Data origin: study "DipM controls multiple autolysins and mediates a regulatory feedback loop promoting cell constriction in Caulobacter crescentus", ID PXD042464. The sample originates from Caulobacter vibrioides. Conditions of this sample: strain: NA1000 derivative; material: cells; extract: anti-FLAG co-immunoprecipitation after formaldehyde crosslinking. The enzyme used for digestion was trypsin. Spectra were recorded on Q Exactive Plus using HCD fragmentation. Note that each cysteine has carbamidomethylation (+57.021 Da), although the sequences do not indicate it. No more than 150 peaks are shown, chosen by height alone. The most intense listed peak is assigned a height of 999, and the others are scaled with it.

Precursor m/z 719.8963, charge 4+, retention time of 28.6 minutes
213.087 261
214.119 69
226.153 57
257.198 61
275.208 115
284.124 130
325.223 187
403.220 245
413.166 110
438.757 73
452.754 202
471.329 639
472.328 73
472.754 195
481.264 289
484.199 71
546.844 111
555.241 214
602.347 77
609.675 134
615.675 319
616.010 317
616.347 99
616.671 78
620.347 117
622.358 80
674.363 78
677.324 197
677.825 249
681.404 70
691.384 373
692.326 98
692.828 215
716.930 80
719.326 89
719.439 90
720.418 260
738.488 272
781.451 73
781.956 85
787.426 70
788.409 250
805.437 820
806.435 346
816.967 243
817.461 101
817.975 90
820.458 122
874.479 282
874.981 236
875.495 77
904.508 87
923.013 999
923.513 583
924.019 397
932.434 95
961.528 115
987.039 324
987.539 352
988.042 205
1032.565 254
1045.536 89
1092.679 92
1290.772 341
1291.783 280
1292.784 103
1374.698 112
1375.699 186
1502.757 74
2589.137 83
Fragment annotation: 213.087 is PD internal | 214.119 is NV internal | 226.153 is PK internal | 257.198 is y_2-H2O | 275.208 is y_2 | 284.124 is APD internal | 325.223 is PVK internal | 403.220 is b_8++ | 413.166 is PDAE internal | 452.754 is b_9++ | 471.329 is y_4 | 472.328 is y_4 isotope | 472.754 is b_10-NH3++ | 481.264 is b_10++ | 546.844 is y_10++ | 555.241 is PDAEAA internal | 602.347 is b_6-H2O | 615.675 is y_18+++ | 616.010 is y_18+++ isotope | 616.347 is y_18+++ 2nd isotope | 620.347 is b_6 | 622.358 is PKEPAV internal | 674.363 is b_7-NH3 | 681.404 is y_13++ | 691.384 is b_7 | 716.930 is y_14++ | 738.488 is y_7 | 781.451 is y_15++ | 781.956 is y_15++ isotope | 787.426 is b_8-H2O | 788.409 is b_8-NH3 | 805.437 is b_8 | 806.435 is b_8 isotope | 816.967 is y_16++ | 874.479 is y_17++ | 874.981 is y_17++ isotope | 904.508 is b_9 | 923.013 is y_18++ | 923.513 is y_18++ isotope | 924.019 is y_18++ 2nd isotope | 961.528 is b_10 | 987.039 is y_20++ | 987.539 is y_20++ isotope | 988.042 is y_20++ 2nd isotope | 1032.565 is b_11 | 1092.679 is y_10 | 1290.772 is y_12 | 1291.783 is y_12 isotope | 1292.784 is y_12 2nd isotope
ID: QVHAALANVGAPDAEAAPTPKEPAVPVKK - secure
Formula: C128H210N36O39
Mass error: +0.2 ppm
Explained intensity: 82%
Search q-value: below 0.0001
Protein's organism: Caulobacter vibrioides